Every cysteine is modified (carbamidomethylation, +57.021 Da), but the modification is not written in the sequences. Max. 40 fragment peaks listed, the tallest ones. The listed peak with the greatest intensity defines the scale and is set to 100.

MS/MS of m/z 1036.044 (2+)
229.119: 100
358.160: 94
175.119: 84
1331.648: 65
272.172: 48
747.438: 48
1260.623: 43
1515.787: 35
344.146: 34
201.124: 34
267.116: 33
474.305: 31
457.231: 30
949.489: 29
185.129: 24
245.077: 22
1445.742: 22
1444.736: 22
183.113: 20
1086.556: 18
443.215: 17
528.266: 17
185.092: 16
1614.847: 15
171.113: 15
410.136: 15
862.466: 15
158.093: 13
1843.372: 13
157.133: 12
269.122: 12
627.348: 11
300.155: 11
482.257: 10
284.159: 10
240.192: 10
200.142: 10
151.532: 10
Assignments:
| m/z | ion |
|---|---|
| 175.119 | y1 +R |
| 747.438 | y7 |
| 862.466 | y8 +D |
| 949.489 | y9 +S |
| 1086.556 | y10 +H |
| 1260.623 | y12 +SS |
| 1331.648 | y13 +A |
| 1444.736 | y14 +L |
| 1515.787 | y15 +A |
| 1614.847 | y16 +V |
| 229.119 | b2 +LD |
| 358.160 | b3 +E |
| 457.231 | b4 +V |
| 158.093 | y1-NH3 |
| 201.124 | a2 |
| 157.133 | internal AL-CO |
| 171.113 | internal VA |
| 185.129 | internal AL |
| 245.077 | internal DE |
| 344.146 | internal DEV |
| 443.215 | internal DEVV |
| 1445.742 | y14 iso1 |
Hits:
* LDEVVALASSHSDATLSSLR (0.99)
Molecular formula: C87H147N25O33
Intensity explained: 74%
Cleavages seen: 12 of 19
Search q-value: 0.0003
Taxon: Chlamydomonas reinhardtii
Measured neutral mass: 2070.073 Da
Order not shown by the fragments: L1-D2, A14-L19

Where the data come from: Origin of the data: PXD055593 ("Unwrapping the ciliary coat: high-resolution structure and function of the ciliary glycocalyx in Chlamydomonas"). The sample was prepared from Chlamydomonas reinhardtii. The sample: strain: M32; genotype: wild type; material: isolated cilia. Digestion was done with trypsin. Instrument = Q Exactive HF; fragmentation = HCD.